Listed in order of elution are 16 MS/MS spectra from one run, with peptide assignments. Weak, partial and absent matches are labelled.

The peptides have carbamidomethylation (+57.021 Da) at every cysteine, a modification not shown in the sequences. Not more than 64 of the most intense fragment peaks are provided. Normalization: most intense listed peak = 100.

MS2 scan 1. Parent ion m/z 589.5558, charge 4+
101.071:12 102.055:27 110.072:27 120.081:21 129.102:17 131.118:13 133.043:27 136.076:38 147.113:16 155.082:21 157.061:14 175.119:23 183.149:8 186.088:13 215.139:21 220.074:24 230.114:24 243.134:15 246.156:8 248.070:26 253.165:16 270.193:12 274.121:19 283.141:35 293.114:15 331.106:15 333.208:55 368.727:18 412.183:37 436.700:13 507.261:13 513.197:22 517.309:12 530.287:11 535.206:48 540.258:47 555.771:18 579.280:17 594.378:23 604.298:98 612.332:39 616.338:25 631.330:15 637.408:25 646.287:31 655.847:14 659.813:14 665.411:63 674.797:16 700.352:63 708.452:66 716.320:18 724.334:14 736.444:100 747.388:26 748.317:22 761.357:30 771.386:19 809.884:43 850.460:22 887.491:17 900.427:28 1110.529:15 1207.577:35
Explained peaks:
175.119: y1 +R
616.338: y5
747.388: y6 +M
1110.529: y9 +PEH
555.771: y9++
1207.577: y10 +P
604.298: y10++
761.357: y13++ +GQE
809.884: y14++ +P
540.258: y14+++
270.193: b2 +LR
594.378: b6
665.411: b7 +A
333.208: b7++
736.444: b8 +A
368.727: b8++
659.813: y11-H2O++
724.334: y12-NH3++
900.427: y17-H2O++
253.165: b2-NH3
708.452: a8
155.082: internal-PG
186.088: internal-GQ
215.139: internal-EL-CO
243.134: internal-EL
283.141: internal-PGQ
412.183: internal-PGQE
101.071: Q immonium
102.055: E immonium
110.072: H immonium
Proposed peptides: {"LRPGLGAAPGQEPPEHMAELQR with an M+1 precursor": "90%"}
Bonds covered: 10 of 21

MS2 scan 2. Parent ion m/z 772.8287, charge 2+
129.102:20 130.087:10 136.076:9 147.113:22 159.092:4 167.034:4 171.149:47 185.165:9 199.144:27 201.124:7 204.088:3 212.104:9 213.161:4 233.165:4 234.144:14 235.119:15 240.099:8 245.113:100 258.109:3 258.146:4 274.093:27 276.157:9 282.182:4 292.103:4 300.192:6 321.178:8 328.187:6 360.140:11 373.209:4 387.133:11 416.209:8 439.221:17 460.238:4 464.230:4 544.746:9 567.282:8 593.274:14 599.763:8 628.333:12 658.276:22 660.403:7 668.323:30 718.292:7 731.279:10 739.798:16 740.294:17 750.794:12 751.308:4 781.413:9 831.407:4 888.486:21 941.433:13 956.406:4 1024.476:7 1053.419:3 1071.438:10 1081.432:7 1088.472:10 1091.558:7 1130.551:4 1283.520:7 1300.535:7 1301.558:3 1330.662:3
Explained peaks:
245.113: y2 +PE
360.140: y3 +D
1081.432: y9
658.276: y11++ +PH
464.230: b4
1300.535: b11
212.104: b2-H2O
1283.520: b11-NH3
Proposed peptides: {"(carb)-SVPHFSDEDKDPE": "40%"}

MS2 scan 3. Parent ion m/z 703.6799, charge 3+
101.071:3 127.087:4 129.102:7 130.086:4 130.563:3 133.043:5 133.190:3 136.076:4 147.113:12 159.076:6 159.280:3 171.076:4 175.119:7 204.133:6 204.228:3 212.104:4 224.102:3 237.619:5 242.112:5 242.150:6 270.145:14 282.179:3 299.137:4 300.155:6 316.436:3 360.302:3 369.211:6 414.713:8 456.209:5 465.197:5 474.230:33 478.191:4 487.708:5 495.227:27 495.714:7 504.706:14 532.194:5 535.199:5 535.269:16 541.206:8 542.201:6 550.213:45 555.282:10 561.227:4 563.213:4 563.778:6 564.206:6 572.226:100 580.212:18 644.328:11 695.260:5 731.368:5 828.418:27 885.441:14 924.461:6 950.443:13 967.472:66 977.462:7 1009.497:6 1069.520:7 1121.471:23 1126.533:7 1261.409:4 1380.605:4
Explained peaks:
175.119: y1 +R
474.230: y4 +P(ox)GE
237.619: y4++
644.328: y6 +GL
731.368: y7 +S
828.418: y8 +P
414.713: y8++
885.441: y9 +G
1069.520: y11 +PS
535.269: y11++
1126.533: y12 +G
563.778: y12++
456.209: b5
555.282: b6 +V
159.076: a2
224.102: internal-GPS-H2O
242.112: internal-GPS
270.145: internal-P(ox)GV
299.137: internal-GPSG
369.211: internal-P(ox)GVV
Proposed peptides: {"GEP(ox)GVVGAAGTAGPSGPSGLP(ox)GER": "35%"}

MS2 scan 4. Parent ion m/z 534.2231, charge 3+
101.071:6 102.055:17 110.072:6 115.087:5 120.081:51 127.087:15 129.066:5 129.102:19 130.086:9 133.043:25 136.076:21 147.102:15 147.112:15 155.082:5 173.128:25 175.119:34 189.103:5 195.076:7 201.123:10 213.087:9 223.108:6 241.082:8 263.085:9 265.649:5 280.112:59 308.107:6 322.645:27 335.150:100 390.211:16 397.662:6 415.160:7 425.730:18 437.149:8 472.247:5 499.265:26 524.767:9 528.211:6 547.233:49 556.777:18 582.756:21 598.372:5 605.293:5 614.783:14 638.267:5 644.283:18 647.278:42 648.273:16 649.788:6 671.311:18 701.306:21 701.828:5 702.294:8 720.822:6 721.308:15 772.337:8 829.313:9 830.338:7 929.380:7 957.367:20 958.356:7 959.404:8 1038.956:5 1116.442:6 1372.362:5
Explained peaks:
175.119: y1 +R
335.150: y2 +C
547.233: y4 +PD
644.283: y5 +P
322.645: y5++
701.306: y6 +G
772.337: y7 +A
582.756: y10++ +LQE(na)
647.278: y11++ +E
720.822: y12++ +F
308.107: b2 +CF
437.149: b3 +E
829.313: b6 +LQE(na)
957.367: b8 +AG
638.267: y11-H2O++
133.043: a1
280.112: a2
929.380: a8
528.211: p-H2O+++
127.087: internal-GP-CO
129.066: internal-AG
155.082: internal-GP
213.087: internal-PD
101.071: Q immonium
102.055: E immonium
120.081: F immonium
Proposed peptides: {"CFELQEAGPPDCR with a sodium ion in place of a proton (+21.982 Da) (unlocalised)": "90%"}

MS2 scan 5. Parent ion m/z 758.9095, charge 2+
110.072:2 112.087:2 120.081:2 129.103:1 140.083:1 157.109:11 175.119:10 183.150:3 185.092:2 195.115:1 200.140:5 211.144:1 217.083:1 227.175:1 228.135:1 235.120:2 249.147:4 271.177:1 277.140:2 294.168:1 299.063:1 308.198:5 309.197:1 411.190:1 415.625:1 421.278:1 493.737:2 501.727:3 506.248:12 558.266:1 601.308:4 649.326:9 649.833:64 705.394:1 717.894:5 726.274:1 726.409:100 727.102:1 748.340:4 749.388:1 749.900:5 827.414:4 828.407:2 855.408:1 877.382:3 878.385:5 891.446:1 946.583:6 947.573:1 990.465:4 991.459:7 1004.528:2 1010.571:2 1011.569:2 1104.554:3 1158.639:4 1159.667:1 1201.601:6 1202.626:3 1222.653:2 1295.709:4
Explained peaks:
175.119: y1 +R
1010.571: y8
1222.653: y10 +PD
294.168: b2 +RH
506.248: b4 +PD
855.408: b7 +YSV
501.727: b8++ +M(ox)
558.266: b9++ +L
157.109: y1-H2O
271.177: y2-NH3
1295.709: y11-CH4SO
277.140: b2-NH3
827.414: a7
726.409: p-CH4SO++
749.900: p-NH3++
110.072: H immonium
112.087: R-NH3 immonium
1011.569: y8 13C
Proposed peptides: {"RHPDYSVM(ox)LLLR with an M+1 precursor": "85%"}
Bonds covered: 6 of 11

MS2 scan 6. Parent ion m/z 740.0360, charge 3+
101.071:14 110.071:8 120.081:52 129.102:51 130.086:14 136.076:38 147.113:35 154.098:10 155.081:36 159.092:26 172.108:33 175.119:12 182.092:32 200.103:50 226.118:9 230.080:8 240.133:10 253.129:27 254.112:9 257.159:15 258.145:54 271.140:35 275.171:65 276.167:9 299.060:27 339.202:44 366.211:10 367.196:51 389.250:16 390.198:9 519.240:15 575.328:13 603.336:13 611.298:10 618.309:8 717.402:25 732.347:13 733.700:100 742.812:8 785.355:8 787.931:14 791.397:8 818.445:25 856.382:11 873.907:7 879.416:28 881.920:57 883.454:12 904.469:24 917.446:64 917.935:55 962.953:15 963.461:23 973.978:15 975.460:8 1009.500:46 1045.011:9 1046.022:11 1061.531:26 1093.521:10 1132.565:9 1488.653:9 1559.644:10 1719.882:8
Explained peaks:
147.113: y1 +K
275.171: y2 +Q
390.198: y3 +D
519.240: y4 +E
618.309: y5 +V
732.347: y6 +N
879.416: y7 +F
1093.521: y9 +DV
881.920: y15++
917.446: y16++ +A
973.978: y17++ +L
1009.500: y18++ +A
1045.011: y19++ +A
200.103: b2 +QA
271.140: b3 +A
129.102: y1-H2O
130.086: y1-NH3
257.159: y2-H2O
258.145: y2-NH3
182.092: b2-H2O
253.129: b3-H2O
254.112: b3-NH3
366.211: b4-H2O
367.196: b4-NH3
611.298: b12-H2O++
791.397: b15-H2O++
962.953: b18-H2O++
963.461: b18-NH3++
101.071: a1
172.108: a2
733.700: p-H2O+++
120.081: F immonium
Proposed peptides: {"QAALAGNDRNIDVFNVEDQK with an M+1 precursor": "99%"}
Bonds covered: 13 of 19

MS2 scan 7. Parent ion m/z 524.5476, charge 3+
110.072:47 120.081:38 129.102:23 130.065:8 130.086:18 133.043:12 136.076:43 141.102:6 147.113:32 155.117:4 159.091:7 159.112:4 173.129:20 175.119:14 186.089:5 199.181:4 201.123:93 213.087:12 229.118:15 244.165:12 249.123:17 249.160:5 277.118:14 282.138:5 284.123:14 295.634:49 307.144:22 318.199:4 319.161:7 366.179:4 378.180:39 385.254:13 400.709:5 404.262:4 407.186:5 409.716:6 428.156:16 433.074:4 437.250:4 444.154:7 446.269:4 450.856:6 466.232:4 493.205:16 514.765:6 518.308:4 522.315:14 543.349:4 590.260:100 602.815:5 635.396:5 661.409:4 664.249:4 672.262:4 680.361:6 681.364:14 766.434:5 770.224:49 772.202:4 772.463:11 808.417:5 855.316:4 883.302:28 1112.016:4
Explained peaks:
147.113: y1 +K
307.144: y2 +C
378.180: y3 +A
493.205: y4 +D
590.260: y5 +P
295.634: y5++
672.262: y11++
229.118: b2 +DI
770.224: b6
883.302: b7 +I
129.102: y1-H2O
130.086: y1-NH3
201.123: a2
855.316: a7
213.087: internal-PD
284.123: internal-PDA
444.154: internal-PDAC
133.043: C(cam) immonium
Proposed peptides: {"DIDECDIVPDACK and a sodium ion in place of a proton (+21.982 Da), position not fixed by the fragments": "90%"}

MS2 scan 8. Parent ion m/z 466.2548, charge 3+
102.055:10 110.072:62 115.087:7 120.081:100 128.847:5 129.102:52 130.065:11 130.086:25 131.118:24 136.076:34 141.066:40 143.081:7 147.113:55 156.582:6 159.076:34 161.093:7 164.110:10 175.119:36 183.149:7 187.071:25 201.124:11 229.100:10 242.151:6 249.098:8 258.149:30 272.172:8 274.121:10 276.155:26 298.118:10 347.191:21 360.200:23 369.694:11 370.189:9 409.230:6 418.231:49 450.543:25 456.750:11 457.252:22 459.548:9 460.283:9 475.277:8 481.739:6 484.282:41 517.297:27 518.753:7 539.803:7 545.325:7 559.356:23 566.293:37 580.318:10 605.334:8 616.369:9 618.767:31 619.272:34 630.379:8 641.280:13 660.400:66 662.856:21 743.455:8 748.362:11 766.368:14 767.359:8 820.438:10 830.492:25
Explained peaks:
147.113: y1 +K
276.155: y2 +E
347.191: y3 +A
418.231: y4 +A
517.297: y5 +V
630.379: y6 +L
743.455: y7 +L
830.492: y8 +S
484.282: y9++ +H
605.334: y11++ +LE
662.856: y12++ +D
187.071: b2 +AD
766.368: b7
129.102: y1-H2O
130.086: y1-NH3
258.149: y2-H2O
475.277: y9-H2O++
539.803: y10-H2O++
748.362: b7-H2O
159.076: a2
242.151: internal-VAA
102.055: E immonium
110.072: H immonium
Proposed peptides: {"ADLEHSLLVAAEK with an M+1 precursor": "99%"}
Bonds covered: 11 of 12

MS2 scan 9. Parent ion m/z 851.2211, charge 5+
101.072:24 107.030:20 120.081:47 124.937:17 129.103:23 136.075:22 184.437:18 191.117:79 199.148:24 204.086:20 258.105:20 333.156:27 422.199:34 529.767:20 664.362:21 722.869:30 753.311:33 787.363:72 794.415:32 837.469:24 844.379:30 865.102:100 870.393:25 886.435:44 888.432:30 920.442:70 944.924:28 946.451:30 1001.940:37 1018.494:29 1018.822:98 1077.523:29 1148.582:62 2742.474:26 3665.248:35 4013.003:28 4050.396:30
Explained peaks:
837.469: y7
722.869: y13++
1077.523: y18++
794.415: y20+++ +VK
865.102: y22+++ +PD
946.451: y24+++ +ED
787.363: b7
886.435: b8 +V
258.105: internal-GAE
101.072: Q immonium
120.081: F immonium
136.075: Y immonium
Proposed peptides: {"TPEVTCVVVDVSQEDPDVKFNWYVNGAEVHHAQTKPR with an M+1 precursor": "60%"}

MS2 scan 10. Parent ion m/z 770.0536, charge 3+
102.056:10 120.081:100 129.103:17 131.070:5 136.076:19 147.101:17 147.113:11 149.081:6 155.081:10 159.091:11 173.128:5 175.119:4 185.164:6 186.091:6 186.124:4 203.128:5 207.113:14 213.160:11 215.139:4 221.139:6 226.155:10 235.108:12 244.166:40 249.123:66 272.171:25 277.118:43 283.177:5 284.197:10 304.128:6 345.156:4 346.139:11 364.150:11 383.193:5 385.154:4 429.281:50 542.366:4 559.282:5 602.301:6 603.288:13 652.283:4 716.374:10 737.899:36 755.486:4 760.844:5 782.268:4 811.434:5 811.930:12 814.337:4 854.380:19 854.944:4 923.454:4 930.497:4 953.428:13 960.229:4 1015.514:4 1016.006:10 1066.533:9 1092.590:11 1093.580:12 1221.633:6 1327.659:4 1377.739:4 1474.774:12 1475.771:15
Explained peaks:
147.113: y1 +K
429.281: y4 +PGK
542.366: y5 +L
755.486: y7 +NV
1221.633: y11
1377.739: y13 +GV
1474.774: y14 +P
737.899: y14++
811.434: y15++ +F
854.944: y16++ +S
1015.514: y19++ +SFS
277.118: b2 +FE
364.150: b3 +S
129.103: y1-H2O
346.139: b3-H2O
814.337: b7-H2O
249.123: a2
155.081: internal-PG
185.164: internal-VL-CO
186.124: internal-GK
207.113: internal-SF-CO
213.160: internal-VL
235.108: internal-SF
283.177: internal-PGK
383.193: internal-PGVE
102.056: E immonium
120.081: F immonium
136.076: Y immonium
811.930: y15++ 13C
1475.771: y14 13C
Proposed peptides: {"FESFSSFPGVESSYNVLPGKK with an M+2 precursor": "99%"}
Bonds covered: 11 of 20

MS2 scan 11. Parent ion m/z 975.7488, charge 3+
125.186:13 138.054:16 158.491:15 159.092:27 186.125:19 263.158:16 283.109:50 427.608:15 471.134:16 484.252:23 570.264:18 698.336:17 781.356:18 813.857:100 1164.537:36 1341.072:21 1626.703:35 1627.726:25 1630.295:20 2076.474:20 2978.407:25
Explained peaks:
570.264: y4
1626.703: y14
813.857: y14++
471.134: b3 +M(ox)YC
283.109: a2
159.092: W immonium
Proposed peptides: {"M(ox)YCGADGEWLVPIGNCLCNAGHEER with an M+1 precursor": "60%"}

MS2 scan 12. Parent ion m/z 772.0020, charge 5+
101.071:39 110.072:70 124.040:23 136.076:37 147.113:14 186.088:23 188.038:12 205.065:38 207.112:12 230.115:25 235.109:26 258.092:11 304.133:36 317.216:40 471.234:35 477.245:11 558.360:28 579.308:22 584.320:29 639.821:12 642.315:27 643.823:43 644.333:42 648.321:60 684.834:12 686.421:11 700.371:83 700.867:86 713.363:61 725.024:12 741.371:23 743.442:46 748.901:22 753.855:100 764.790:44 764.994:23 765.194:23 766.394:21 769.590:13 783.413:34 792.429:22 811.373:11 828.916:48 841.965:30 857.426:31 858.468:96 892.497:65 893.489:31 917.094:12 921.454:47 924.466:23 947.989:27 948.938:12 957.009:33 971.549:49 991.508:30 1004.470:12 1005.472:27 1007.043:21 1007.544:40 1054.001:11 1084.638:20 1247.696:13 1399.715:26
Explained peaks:
147.113: y1 +K
317.216: y3 +GL
558.360: y5 +LQ
686.421: y7 +GA
743.442: y8 +G
858.468: y9 +N(deam)
971.549: y10 +L
1084.638: y11 +I
1247.696: y12 +Y
792.429: y15++ +QAH
841.965: y16++ +V
892.497: y17++ +T
1007.043: y19++ +TQ
235.109: b2 +SF
471.234: b4 +VH
584.320: b5 +L
713.363: b6 +E
579.308: b10++
643.823: b11++ +E
700.371: b12++ +L
748.901: b13++ +P
828.916: b14++ +C
857.426: b15++ +G
921.454: b16++ +Q
648.321: b17+++ +T
207.112: a2
186.088: internal-GQ
230.115: internal-QT
258.092: internal-PC
477.245: internal-HLEP
101.071: Q immonium
110.072: H immonium
136.076: Y immonium
700.867: b12++ 13C
1007.544: y19++ 13C
Proposed peptides: {"SFVHLEPLPHELPCGQTQTVQAHYILN(deam)GGALQGLK with an M+2 precursor": "90%"}
Bonds covered: 24 of 34

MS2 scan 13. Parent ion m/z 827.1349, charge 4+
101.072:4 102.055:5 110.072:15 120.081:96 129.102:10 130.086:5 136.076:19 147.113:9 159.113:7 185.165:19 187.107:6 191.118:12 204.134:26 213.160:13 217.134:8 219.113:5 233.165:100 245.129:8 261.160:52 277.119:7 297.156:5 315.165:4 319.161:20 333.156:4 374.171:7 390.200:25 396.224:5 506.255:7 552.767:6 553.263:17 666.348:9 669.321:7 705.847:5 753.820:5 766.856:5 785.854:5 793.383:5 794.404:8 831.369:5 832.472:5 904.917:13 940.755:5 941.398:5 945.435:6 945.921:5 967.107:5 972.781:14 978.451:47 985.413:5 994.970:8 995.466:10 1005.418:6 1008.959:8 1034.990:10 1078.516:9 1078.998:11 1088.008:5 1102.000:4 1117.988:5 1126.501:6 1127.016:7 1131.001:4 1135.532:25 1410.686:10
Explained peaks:
147.113: y1 +K
204.134: y2 +G
319.161: y3 +N(deam)
553.263: y5 +YA
666.348: y6 +I
794.404: y7 +Q
1410.686: y12
705.847: y12++
261.160: b2 +FL
390.200: b3 +E
972.781: b23+++
129.102: y1-H2O
130.086: y1-NH3
187.107: y2-NH3
233.165: a2
217.134: internal-PF-CO
245.129: internal-PF
277.119: internal-FE
374.171: internal-EPF
101.072: Q immonium
102.055: E immonium
110.072: H immonium
120.081: F immonium
136.076: Y immonium
Proposed peptides: {"FLEPFEIDDHQQVHCPYDQLQIYAN(deam)GK": "90%"}
Error: -0.9 ppm
Bonds covered: 10 of 26

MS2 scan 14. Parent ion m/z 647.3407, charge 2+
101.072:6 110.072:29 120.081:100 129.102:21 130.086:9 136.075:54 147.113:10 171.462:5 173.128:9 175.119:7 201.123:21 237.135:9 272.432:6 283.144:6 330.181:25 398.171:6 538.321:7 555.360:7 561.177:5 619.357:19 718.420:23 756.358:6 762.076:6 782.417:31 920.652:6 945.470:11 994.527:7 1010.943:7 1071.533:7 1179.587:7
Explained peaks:
175.119: y1 +R
619.357: y5
782.417: y6 +Y
945.470: y7 +Y
1179.587: y9 +SF
201.123: b2 +LS
555.360: y5-CH4SO
718.420: y6-CH4SO
330.181: b3-H2O
173.128: a2
398.171: internal-SFY
120.081: F immonium
136.075: Y immonium
Proposed peptides: {"LSFYYLIM(ox)AR with an M+1 precursor": "99%"}
Bonds covered: 6 of 9

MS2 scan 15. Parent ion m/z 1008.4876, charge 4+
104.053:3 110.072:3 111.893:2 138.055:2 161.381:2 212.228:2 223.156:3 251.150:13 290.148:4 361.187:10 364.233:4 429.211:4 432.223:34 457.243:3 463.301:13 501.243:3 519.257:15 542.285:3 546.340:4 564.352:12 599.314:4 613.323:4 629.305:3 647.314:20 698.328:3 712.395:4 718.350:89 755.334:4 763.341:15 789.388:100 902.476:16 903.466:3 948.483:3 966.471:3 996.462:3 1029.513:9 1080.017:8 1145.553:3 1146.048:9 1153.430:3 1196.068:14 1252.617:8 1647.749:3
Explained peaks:
1647.749: y13
1029.513: y17++
1080.017: y18++ +T
1145.553: y19++ +M
1196.068: y20++ +T
1252.617: y21++ +I
251.150: b2 +HL
364.233: b3 +I
463.301: b4 +V
564.352: b5 +T
546.340: b5-H2O
223.156: a2
104.053: M immonium
110.072: H immonium
1146.048: y19++ 13C
Proposed peptides: {"HLIVTPSGCGEQNMITMTPTVIAVHYLDETEQWEK with an M+3 precursor": "50%", "HLIVTPSGCGEQN(deam)MITMTPTVIAVHYLDETEQWEK with an M+2 precursor": "30%", "HLIVTPSGCGEQ(deam)NMITMTPTVIAVHYLDETEQWEK with an M+2 precursor": "10%"}
The extra dalton could be deamidation or an isotope peak.

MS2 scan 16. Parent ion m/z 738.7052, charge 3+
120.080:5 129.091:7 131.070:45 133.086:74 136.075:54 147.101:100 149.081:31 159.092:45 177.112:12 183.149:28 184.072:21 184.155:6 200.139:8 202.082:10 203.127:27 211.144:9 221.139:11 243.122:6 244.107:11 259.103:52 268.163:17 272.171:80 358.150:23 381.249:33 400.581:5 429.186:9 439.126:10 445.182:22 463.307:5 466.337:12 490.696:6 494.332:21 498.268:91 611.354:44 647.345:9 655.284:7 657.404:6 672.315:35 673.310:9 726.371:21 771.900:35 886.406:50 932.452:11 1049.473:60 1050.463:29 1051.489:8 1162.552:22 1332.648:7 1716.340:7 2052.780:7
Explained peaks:
272.171: y2 +PR
498.268: y4 +PE
611.354: y5 +L
726.371: y6 +D
886.406: y7 +C
1049.473: y8 +Y
1162.552: y9 +L
1332.648: y11 +GL
771.900: y13++ +PI
202.082: b2 +(carb)-SA
259.103: b3 +G
445.182: b4 +W
672.315: b6 +NI
184.072: b2-H2O
655.284: b6-NH3
183.149: internal-IP-CO
211.144: internal-IP
244.107: internal-GW
268.163: internal-PIG
358.150: internal-GWN
381.249: internal-IPIG
429.186: internal-AGWN
439.126: internal-YCD
494.332: internal-PIGLL
136.075: Y immonium
159.092: W immonium
184.155: internal-IP-CO 13C
Proposed peptides: {"(carb)-SAGWNIPIGLLYCDLPEPR": "90%"}
Error: -0.1 ppm
Bonds covered: 12 of 18

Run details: This sample is of Macaca mulatta origin. Conditions of this sample: material: cerebrospinal fluid. Digestion protease: trypsin. Instrument: Q Exactive; fragmentation: HCD.